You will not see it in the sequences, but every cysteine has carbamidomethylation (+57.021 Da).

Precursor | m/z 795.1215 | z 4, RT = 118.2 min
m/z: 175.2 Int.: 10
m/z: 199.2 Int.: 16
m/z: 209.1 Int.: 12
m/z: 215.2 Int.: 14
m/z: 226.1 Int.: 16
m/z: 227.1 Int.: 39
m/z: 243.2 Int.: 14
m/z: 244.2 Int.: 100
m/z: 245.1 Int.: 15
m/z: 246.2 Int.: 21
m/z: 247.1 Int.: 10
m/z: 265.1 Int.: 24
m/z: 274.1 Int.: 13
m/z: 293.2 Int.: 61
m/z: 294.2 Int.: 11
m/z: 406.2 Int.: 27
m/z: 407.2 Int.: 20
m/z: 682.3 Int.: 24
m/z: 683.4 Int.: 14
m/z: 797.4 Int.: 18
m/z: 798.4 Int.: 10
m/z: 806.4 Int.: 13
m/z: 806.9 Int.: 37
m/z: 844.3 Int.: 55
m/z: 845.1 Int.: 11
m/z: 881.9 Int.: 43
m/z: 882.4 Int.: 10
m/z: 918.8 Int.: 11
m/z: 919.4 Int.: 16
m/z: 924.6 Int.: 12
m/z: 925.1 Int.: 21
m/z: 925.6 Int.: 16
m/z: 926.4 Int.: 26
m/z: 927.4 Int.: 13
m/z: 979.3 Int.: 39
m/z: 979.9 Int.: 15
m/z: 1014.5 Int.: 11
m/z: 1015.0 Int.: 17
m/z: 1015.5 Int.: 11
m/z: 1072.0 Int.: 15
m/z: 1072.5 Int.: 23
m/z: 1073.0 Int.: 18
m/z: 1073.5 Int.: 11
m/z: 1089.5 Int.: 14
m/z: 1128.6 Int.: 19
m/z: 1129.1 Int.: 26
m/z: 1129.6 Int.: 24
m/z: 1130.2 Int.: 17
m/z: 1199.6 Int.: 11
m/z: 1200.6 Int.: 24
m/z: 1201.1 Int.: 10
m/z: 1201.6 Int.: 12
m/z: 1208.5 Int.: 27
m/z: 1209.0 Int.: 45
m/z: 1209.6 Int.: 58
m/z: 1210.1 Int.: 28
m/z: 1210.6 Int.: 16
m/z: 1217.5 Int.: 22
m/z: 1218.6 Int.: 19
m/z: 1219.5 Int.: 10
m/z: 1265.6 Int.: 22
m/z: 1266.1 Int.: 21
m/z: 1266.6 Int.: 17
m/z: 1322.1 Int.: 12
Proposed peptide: DQYELLCLDNTRKPVDQYEDCYLAR
ID confidence: 99%
Chemical formula: C136H209N37O47S2
Matched intensity: 36%
Observed mass: 3176.457 Da
Order taken from the database: D1-Q2, Y3-E4, N10-D16, C21-L23
What each peak is: y1 at 175.2 | b2-18 at 226.1 | b2-17 at 227.1 | b2 at 244.2 | y2 at 246.2 | y5 at 682.3 | y6 at 797.4 | y6 iso1 at 798.4 | y19^3 at 806.4 | y7 at 926.4 | y7 iso1 at 927.4 | y23^3 at 979.3 | y16^2 at 1014.5 | y17^2 at 1072.0 | y8 at 1089.5 | y18^2 at 1128.6 | y19-18^2 or y9-18 at 1199.6 | y19^2 at 1209.0 | y9 at 1217.5 | y9 iso1 at 1218.6 | y21^2 at 1322.1

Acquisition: The material is from Mus musculus. Enzymatic digestion was performed using trypsin. Fragment tolerance: 0.5 m/z.